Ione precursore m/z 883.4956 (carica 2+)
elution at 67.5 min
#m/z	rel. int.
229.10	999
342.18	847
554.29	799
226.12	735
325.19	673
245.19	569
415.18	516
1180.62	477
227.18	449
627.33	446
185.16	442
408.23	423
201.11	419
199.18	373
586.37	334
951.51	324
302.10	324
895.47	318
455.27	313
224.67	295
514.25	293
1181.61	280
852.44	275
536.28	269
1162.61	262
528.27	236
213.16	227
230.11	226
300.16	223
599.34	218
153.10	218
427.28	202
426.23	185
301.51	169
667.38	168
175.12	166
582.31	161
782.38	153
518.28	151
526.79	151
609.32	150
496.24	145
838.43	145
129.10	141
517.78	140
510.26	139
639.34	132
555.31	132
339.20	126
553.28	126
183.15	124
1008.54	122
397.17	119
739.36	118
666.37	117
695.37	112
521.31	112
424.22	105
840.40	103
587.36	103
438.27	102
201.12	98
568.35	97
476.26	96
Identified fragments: a2 185.16, b2 213.16, y2-H2O 227.18, y2 245.19, internal-GEL 300.16, internal-DGE 302.10, internal-PQV 325.19, internal-LPQ 339.20, internal-PML 342.18, internal-DGEL 415.18, internal-PQVT 426.23, internal-LPQV 438.27, internal-PMLL 455.27, b5-H2O 496.24, b5 514.25, internal-PQVTQ 554.29, y5 586.37, a6 599.34, b6-H2O 609.32, b6 627.33, b8 852.44, b9 951.51, b11-H2O 1162.61, b11 1180.62
Match: LVDGELPQVTQPMLLL
Probability correct: 0.90
Mods: none | Formula: C80H136N18O24S | Monoisotopic mass: 1764.9696 Da | Precursor error: +4.0 ppm | Backbone bonds with an ion: 7 of 15 | Observed mass: 1764.977 Da | Cleavage: one end was not made by the enzyme | Order not shown by the fragments: L1-V2, D3-E5, P7-Q8, T10-Q11, P12-L14

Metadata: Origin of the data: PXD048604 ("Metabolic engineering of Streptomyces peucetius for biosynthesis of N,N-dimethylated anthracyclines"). Sample: Streptomyces peucetius subsp. caesius. Protease used: trypsin. Instrument = Q Exactive HF; fragmentation = HCD.